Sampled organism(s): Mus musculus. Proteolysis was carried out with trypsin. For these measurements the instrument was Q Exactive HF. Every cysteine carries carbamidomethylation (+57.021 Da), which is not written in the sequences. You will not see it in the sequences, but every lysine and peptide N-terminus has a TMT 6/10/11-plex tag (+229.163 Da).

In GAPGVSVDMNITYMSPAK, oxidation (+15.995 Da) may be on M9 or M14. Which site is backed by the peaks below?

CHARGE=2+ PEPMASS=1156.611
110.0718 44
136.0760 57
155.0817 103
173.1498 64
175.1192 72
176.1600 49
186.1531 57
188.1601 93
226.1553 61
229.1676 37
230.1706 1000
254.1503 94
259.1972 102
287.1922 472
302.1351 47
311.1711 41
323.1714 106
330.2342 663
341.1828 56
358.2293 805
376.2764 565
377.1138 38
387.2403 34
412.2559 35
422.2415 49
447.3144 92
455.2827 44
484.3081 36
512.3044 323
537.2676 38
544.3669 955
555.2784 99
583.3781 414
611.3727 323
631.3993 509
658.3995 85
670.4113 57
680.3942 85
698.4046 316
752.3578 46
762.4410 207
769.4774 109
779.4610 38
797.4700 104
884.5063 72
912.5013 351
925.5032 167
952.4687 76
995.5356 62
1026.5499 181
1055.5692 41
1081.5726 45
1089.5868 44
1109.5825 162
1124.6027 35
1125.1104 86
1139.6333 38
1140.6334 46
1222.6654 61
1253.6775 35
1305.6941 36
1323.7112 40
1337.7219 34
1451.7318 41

The answer is M9, corresponding to GAPGVSVDM[Oxidation]NITYMSPAK. Evidence: y5 at 762.4410, y6 at 925.5032 and y7 at 1026.5499. Fits M9. Does not fit M14.

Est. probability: 0.99
Assigned peaks: 136.08 [immonium Y]; 155.08 [internal PG]; 230.17 [whole tag]; 254.15 [internal PGV]; 259.20 [a1]; 287.19 [b1]; 302.14 [internal SVD]; 330.23 [a2]; 341.18 [internal PGVS]; 358.23 [b2]; 376.28 [y1]; 377.11 [internal DM[Oxidation]N]; 447.31 [y2]; 455.28 [b3]; 484.31 [a4]; 512.30 [b4]; 544.37 [y3]; 555.28 [internal PGVSVD]; 583.38 [a5]; 611.37 [b5]; 631.40 [y4]; 670.41 [a6]; 680.39 [b6-18]; 698.40 [b6]; 762.44 [y5]; 769.48 [a7]; 779.46 [b7-18]; 797.47 [b7]; 884.51 [a8]; 912.50 [b8]; 925.50 [y6]; 995.54 [b9-64]; 1026.55 [y7]; 1109.58 [b10-64]; 1124.60 [p-64^2+]; 1125.11 [p-64^2+ iso1]; 1139.63 [y8]; 1140.63 [y8 iso1]; 1222.67 [b11-64]; 1253.68 [y9]; 1323.71 [b12-64]